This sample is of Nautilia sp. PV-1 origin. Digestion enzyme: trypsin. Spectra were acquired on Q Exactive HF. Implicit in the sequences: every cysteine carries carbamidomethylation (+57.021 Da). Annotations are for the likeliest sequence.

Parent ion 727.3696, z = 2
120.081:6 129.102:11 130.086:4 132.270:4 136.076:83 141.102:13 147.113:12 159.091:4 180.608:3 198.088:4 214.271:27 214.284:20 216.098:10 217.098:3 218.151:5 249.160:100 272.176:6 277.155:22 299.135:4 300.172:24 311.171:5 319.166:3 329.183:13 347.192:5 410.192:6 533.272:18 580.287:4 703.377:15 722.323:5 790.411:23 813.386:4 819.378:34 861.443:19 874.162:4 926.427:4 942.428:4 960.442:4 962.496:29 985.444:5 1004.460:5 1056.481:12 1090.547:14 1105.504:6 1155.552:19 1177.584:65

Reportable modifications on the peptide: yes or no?
No reportable modification.

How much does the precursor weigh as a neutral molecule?
Using (m/z − 1.00728) × 2, the mass is 1452.725 Da.

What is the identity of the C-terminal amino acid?
Lysine, symbol K.

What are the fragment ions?
249.160 a2, 136.076 imm. Y, 1177.584 y12, 962.496 y9, 300.172 internal LW, 790.411 y7, 277.155 b2, 861.443 y8, 533.272 y4, 703.377 y6, 1090.547 y11, 329.183 y3-18, 147.113 y1, 129.102 y1-18, 216.098 internal SGA, 272.176 internal LW-28, 218.151 y2, 347.192 y3, 130.086 y1-17, 159.091 imm. W, 580.287 y12-18^2+, 198.088 internal SGA-18

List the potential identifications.
YLSGATASGLWEAK
How sure: confident

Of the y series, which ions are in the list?
y1, y2, y3, y4, y6, y7, y8, y9, y11 and y12.